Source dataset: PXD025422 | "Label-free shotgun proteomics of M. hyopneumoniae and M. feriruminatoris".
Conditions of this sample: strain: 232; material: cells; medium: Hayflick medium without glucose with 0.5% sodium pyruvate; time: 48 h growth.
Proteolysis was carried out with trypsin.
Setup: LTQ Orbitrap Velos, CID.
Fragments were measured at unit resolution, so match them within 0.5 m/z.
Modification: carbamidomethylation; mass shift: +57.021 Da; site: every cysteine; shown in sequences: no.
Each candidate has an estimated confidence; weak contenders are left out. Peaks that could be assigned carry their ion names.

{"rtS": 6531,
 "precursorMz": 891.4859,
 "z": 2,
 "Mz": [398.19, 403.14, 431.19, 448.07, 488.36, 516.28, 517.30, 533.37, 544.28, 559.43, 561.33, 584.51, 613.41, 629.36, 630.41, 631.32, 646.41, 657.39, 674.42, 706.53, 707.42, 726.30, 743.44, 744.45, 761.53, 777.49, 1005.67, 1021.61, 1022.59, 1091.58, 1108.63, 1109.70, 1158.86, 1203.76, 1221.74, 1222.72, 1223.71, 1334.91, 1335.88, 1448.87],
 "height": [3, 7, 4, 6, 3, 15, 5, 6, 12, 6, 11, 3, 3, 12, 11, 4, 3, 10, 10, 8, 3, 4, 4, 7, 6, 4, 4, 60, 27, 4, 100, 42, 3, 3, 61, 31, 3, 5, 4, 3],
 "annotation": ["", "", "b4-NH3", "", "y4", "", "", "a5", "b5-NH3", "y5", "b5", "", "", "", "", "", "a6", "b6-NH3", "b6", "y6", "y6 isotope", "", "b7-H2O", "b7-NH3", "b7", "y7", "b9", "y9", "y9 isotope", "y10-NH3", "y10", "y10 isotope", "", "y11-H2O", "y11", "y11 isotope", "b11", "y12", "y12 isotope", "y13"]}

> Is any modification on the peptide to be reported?
None to report.

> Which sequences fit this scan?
{"YGLNIISPFAFANNLK": 0.99}

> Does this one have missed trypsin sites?
Missed cleavages: none.

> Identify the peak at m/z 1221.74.
What appears at m/z 1221.74 is y11, namely the last 11 residues (ISPFAFANNLK), charge 1+.

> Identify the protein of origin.
Uncharacterized protein (mhp478, Q600H7, Mesomycoplasma hyopneumoniae), residues 159 to 174.

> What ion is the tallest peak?
The peak at m/z 1108.63 belongs to y10, i.e. the last 10 residues (SPFAFANNLK), charge 1+.